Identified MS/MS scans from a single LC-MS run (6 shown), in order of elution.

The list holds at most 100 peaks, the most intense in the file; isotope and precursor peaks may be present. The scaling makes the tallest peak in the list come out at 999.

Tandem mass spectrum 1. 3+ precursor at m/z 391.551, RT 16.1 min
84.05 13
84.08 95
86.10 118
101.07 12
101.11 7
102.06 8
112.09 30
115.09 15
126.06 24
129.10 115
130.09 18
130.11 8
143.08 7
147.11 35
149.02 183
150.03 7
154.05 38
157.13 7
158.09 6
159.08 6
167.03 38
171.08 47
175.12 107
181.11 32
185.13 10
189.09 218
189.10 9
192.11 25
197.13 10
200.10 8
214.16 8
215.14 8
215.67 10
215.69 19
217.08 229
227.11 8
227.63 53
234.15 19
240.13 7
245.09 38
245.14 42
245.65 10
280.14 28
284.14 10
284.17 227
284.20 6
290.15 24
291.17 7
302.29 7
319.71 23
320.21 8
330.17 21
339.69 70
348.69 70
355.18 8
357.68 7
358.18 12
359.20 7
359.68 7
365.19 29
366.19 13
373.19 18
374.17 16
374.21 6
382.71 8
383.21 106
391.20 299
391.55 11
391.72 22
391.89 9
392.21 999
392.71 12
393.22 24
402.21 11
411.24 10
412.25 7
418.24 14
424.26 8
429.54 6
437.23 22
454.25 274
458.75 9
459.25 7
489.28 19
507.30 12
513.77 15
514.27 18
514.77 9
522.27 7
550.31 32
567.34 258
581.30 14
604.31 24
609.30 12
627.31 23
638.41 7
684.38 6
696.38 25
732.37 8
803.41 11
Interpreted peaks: [(175.12, "y1+ +R"), (290.15, "y2+ +D"), (418.24, "y3+ +K"), (489.28, "y4+ +A"), (245.14, "y4++"), (604.31, "y5+ +D"), (732.37, "y6+ +Q"), (803.41, "y7+ +A"), (402.21, "y7++"), (458.75, "y8++ +L"), (684.38, "b6+"), (158.09, "y1-NH3+"), (357.68, "y6-H2O++"), (358.18, "y6-NH3++"), (513.77, "y9-H2O++"), (514.27, "y9-NH3++"), (240.13, "b2-NH3+"), (424.26, "b4-NH3+"), (101.11, "a1+"), (391.55, "parent+++"), (84.05, "immonium Q-NH3"), (84.08, "immonium K-NH3"), (86.10, "immonium L/I"), (101.07, "immonium Q"), (112.09, "immonium R-NH3"), (245.65, "y4++ M+1"), (391.89, "parent+++ M+1"), (514.77, "y9-NH3++ M+1")]
Candidate peptides:
#1 KQLAQDAKDR, fairly high
Modifications: none
From protein: Uncharacterized protein (Esi_0220_0024, D8LIM9)
Residues: 125-134

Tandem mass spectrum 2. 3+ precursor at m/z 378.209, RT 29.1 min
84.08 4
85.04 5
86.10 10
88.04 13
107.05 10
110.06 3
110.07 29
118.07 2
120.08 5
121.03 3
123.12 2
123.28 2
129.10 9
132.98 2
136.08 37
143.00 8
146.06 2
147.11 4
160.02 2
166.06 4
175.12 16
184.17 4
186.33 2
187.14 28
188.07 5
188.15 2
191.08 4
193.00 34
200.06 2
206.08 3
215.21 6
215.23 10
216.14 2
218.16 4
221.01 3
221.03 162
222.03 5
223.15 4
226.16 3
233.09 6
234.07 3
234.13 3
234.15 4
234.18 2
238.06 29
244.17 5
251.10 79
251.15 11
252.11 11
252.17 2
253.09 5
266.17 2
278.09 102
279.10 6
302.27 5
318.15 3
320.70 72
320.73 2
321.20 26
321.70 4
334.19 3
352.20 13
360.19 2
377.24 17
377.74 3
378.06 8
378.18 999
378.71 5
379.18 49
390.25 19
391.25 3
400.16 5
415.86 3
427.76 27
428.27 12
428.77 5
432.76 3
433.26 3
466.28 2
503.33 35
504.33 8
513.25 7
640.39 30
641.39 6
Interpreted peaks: [(175.12, "y1+ +R"), (390.25, "y3+ +SK"), (503.33, "y4+ +L"), (252.17, "y4++"), (640.39, "y5+ +H"), (320.70, "y5++"), (427.76, "y7++ +TI"), (279.10, "b2+ +DY"), (88.04, "a1+"), (251.10, "a2+"), (334.19, "internal-TIH-H2O"), (352.20, "internal-TIH"), (466.28, "internal-HLSK"), (84.08, "immonium K-NH3"), (86.10, "immonium L/I"), (110.07, "immonium H"), (136.08, "immonium Y"), (252.11, "a2+ M+1"), (321.20, "y5++ M+1"), (321.70, "y5++ M+2"), (428.27, "y7++ M+1"), (428.77, "y7++ M+2"), (504.33, "y4+ M+1"), (641.39, "y5+ M+1")]
Candidate peptides:
#1 DYTIHLSKR, high
Modifications: none
From protein: 60S ribosomal protein L31 (Esi_0141_0063, D8LF70)
Residues: 14-22

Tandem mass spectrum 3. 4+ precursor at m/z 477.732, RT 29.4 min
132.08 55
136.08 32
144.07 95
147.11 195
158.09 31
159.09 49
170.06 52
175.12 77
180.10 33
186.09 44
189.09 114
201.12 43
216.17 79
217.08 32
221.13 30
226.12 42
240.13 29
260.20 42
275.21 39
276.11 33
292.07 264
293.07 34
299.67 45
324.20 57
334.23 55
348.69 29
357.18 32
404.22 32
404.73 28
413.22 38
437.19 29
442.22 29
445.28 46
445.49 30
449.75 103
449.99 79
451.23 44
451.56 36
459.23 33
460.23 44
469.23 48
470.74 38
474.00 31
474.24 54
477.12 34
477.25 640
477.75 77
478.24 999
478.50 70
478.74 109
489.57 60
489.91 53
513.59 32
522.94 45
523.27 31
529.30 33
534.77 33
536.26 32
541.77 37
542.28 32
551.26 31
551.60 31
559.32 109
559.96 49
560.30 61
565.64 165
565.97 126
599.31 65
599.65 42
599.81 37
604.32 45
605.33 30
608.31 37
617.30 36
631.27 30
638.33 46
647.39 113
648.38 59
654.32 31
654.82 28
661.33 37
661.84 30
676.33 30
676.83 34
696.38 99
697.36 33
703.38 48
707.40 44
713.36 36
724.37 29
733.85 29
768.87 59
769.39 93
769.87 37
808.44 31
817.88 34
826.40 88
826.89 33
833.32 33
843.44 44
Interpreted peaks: [(147.11, "y1+ +K"), (275.21, "y2+ +K"), (647.39, "y5+ +PFQ"), (324.20, "y5++"), (833.32, "b6+"), (631.27, "b10++"), (159.09, "immonium W")]
Candidate peptides:
#1 WREMDDNDKAPFQKK, fairly high
Modifications: none
From protein: ATHMG (ARABIDOPSIS THALIANA HIGH MOBILITY GROUP) transcription factor (Esi_0159_0039, D7FLE3)
Residues: 31-45
Likely co-fragmented peptide: DTKRPDVQQFHNANIK [z=4] - b2+ 217.08, y2+ 260.20, y4+ 445.28, y5+ 559.32, y6+ 696.38, b6+ 713.36

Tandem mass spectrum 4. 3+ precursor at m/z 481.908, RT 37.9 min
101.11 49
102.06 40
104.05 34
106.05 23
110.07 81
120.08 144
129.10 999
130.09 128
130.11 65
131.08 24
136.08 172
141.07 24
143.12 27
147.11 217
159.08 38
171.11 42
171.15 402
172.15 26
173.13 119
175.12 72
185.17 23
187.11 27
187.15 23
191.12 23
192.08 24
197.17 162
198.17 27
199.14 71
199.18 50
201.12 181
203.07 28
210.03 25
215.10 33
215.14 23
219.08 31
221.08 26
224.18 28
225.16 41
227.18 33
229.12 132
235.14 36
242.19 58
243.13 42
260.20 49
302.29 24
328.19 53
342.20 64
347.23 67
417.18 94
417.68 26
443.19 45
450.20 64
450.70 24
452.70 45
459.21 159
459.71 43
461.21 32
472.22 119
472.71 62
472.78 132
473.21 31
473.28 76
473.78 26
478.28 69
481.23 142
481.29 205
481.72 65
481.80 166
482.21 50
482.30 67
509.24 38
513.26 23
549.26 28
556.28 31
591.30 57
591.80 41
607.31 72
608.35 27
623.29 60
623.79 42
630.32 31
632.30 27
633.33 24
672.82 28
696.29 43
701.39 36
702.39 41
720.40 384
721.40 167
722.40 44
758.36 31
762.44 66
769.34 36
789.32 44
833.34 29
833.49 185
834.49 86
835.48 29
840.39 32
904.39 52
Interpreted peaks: [(106.05, "y1+ +S"), (221.08, "y2+ +D"), (549.26, "y5+ +AKE"), (696.29, "y6+ +M(ox)"), (833.34, "y7+ +H"), (417.18, "y7++"), (904.39, "y8+ +A"), (452.70, "y8++"), (509.24, "y9++ +I"), (623.29, "y11++ +DL"), (672.82, "y12++ +V"), (199.14, "b2+ +VV"), (203.07, "y2-H2O+"), (840.39, "y8-CH4SO+"), (591.30, "y11-CH4SO++"), (171.15, "a2+"), (101.11, "immonium K"), (102.06, "immonium E"), (104.05, "immonium M"), (110.07, "immonium H"), (172.15, "a2+ M+1"), (417.68, "y7++ M+1"), (591.80, "y11-CH4SO++ M+1"), (623.79, "y11++ M+1")]
Candidate peptides:
#1 VVDLIAHM(ox)AKEDS, high
Modifications: oxidation on M8
From protein: glyceraldehyde-3-phosphate dehydrogenase (phosphorylating) (TPI/GAP, D7FP79)
Residues: 575-587
Likely co-fragmented peptide: KILEMSIK [z=2] - y1+ 147.11, b2+ 242.19, y2+ 260.20, y3+ 347.23, y5+ 607.31, b6+ 702.39, y6+ 720.40

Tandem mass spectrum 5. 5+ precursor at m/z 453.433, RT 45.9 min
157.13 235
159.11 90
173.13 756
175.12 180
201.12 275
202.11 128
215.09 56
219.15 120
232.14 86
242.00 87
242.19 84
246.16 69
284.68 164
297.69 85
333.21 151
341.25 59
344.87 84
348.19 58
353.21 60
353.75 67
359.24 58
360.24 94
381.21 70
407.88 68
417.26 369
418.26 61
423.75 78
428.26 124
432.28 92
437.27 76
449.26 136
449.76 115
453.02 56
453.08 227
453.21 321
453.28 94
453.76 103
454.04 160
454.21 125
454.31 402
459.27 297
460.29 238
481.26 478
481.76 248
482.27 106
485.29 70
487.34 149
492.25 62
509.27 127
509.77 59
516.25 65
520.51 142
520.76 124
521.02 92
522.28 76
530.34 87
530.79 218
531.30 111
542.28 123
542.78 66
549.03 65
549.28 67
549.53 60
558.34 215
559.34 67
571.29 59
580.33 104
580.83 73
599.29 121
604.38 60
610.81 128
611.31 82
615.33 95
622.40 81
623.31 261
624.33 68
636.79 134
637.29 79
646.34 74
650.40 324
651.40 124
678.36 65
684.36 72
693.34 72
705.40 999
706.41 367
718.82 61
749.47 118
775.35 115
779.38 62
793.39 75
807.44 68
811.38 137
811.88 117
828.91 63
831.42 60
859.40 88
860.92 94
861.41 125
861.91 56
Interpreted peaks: [(175.12, "y1+ +R"), (232.14, "y2+ +G"), (360.24, "y3+ +K"), (417.26, "y4+ +G"), (530.34, "y5+ +L"), (807.44, "y7+ +YN"), (542.28, "y9++ +FE"), (610.81, "y10++ +H"), (157.13, "a2+"), (418.26, "y4+ M+1"), (542.78, "y9++ M+1"), (611.31, "y10++ M+1")]
Candidate peptides:
#1 ALNDRNVPYHFEYNLGKGR, fairly high
Modifications: none
From protein: Uncharacterized protein (Esi_0003_0047, D7FVV2)
Residues: 143-161
Likely co-fragmented peptide: LKVPPSINQFSK [z=3] - b2+ 242.19, y3+ 381.21, y4+ 509.27, b6+ 622.40, y5+ 623.31

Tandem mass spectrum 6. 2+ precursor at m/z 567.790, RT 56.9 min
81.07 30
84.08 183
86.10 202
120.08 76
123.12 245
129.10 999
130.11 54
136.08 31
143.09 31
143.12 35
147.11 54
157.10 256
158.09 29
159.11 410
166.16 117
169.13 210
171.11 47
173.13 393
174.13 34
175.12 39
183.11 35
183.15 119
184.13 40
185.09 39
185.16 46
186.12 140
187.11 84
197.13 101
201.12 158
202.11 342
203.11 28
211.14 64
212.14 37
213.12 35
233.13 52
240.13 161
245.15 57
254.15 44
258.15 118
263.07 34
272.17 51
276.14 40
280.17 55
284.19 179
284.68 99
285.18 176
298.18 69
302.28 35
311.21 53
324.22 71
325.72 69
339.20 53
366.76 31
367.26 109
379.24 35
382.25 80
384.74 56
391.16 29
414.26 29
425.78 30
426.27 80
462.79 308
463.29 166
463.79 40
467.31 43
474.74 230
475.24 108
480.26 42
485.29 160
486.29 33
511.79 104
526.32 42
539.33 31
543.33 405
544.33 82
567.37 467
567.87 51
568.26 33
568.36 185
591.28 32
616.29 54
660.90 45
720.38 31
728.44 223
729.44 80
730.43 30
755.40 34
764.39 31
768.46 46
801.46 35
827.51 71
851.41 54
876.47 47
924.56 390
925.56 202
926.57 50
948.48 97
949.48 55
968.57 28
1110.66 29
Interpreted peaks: [(147.11, "y1+ +K"), (480.26, "y3+ +FW"), (764.39, "y5+ +FH"), (948.48, "y7+ +PS"), (474.74, "y7++"), (187.11, "b2+ +SV"), (129.10, "y1-H2O+"), (159.11, "a2+"), (84.08, "immonium K-NH3"), (120.08, "immonium F"), (130.11, "y1-H2O+ M+1"), (475.24, "y7++ M+1"), (949.48, "y7+ M+1")]
Candidate peptides:
#1 SVPSFHFWK, fairly high
Modifications: none
From protein: Flagellar outer arm dynein 14 kDa light chain LC5 (Esi_0164_0065, D7FM89)
Residues: 91-99
Likely co-fragmented peptide: GVTVIDM(ox)KSPISVPVGKPTLGR [z=4] - b2+ 157.10, y1+ 175.12, b3+ 258.15, y5+ 543.33, y7+ 728.44, y8+ 827.51, y9+ 924.56, y11+ 1110.66

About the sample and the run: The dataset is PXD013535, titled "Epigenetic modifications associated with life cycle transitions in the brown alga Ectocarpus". The sample comes from Ectocarpus siliculosus. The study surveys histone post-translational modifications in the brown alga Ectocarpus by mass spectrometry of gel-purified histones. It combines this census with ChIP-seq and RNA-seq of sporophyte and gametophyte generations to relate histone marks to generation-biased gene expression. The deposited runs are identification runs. Sample conditions: strain: Ec32; material: histones from isolated nuclei; extract: acid-extracted histones, SDS-PAGE gel band, protease digest. Peptides were generated by digestion with trypsin. Fragmentation was carried out by HCD, with Q Exactive HF-X as the instrument.